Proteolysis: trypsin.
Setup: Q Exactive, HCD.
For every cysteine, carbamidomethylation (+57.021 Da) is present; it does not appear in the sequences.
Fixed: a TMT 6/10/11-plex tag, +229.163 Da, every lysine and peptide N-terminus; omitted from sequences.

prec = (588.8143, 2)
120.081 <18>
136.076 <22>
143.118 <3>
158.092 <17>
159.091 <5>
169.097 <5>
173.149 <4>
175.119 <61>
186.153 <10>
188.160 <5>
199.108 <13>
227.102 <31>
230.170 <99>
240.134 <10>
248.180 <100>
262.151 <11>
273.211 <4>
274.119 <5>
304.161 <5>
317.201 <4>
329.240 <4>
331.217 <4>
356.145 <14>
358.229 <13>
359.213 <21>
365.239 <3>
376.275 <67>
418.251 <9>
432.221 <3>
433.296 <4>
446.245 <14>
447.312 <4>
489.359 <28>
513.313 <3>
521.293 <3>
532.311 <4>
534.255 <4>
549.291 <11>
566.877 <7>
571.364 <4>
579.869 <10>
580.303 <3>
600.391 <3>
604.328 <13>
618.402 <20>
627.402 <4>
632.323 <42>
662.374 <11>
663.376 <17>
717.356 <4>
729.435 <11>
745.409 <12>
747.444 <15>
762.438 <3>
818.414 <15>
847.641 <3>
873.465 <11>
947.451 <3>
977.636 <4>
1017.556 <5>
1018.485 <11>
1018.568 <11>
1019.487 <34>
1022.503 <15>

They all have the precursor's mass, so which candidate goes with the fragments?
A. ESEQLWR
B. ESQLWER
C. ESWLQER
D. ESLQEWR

ESWLQER, candidate C.

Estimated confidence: fairly high, 95%
Marked peaks: 158.092: y1-NH3; 159.091: immonium W; 175.119: y1; 230.170: tag ion; 304.161: y2; 331.217: a1; 359.213: b1; 418.251: a2; 432.221: y3; 446.245: b2; 580.303: precursor-NH3(2+); 604.328: a3; 632.323: b3; 745.409: b4; 818.414: y6; 873.465: b5